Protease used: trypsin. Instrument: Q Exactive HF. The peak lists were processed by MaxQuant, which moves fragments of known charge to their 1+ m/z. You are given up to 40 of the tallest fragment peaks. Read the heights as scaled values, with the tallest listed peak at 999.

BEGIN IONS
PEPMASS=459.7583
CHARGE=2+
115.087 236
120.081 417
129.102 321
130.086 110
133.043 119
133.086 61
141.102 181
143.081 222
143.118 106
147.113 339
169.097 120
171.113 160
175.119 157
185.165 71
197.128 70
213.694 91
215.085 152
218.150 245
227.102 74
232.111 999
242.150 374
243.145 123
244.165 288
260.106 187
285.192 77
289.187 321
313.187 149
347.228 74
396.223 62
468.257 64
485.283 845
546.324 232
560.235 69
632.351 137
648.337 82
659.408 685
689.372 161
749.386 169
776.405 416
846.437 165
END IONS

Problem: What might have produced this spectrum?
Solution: C(cam)VLAQTVK
Assignment confidence: firm
Runners-up: n/a

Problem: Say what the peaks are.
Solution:
* 129.102 = y(1)-H2O
* 130.086 = y(1)-NH3
* 133.043 = a(1)
* 147.113 = y(1)
* 232.111 = a(2)
* 260.106 = b(2)
* 313.187 = int LAQ
* 347.228 = y(3)
* 546.324 = y(5)
* 659.408 = y(6)

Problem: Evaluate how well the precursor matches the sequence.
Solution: By calculation the m/z is 459.7575, which means an error of +1.7 ppm.

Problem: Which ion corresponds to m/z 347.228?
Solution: The ion at m/z 347.228 is y(3), corresponding to the last 3 residues (TVK), charge 1+.